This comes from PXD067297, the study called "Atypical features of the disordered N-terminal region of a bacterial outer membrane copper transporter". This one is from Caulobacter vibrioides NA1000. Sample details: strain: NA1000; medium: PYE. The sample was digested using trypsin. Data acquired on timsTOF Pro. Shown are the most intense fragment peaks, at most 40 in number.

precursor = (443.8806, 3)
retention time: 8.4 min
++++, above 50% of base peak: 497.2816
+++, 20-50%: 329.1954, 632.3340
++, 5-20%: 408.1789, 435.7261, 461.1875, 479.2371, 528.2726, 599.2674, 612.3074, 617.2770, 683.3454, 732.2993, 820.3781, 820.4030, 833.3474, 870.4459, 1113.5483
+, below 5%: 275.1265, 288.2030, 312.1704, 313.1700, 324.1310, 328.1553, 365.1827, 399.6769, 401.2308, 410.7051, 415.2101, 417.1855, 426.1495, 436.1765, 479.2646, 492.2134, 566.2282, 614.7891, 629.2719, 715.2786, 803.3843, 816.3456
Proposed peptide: TN[+0.9840]GVHHADPAPGR (confident, 98%)
Calculated mass: 1328.6222 Da
Mass error: -1.6 ppm
Share of listed intensity explained: 66%
Bonds covered: 8 of 12
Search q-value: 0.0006
Protein: TonB-dependent receptor (CCNA_00028, A0A0H3C5S7)
Protein's organism: Caulobacter vibrioides
Residues the ladder does not order: G3-V4, P9-A10, P11-R13
Interpreted peaks:
275.1265 int HH
312.1704 y3-NH3
324.1310 int HAD
329.1954 y3
408.1789 b8-H2O^2+
410.7051 y8^2+
417.1855 b8^2+
461.1875 int HHAD
479.2371 y9^2+
492.2134 b5-H2O
497.2816 y5
612.3074 y6
614.7891 y12^2+
629.2719 b6-H2O
683.3454 y7
803.3843 y8-NH3
820.4030 y8
833.3474 b8
1113.5483 y11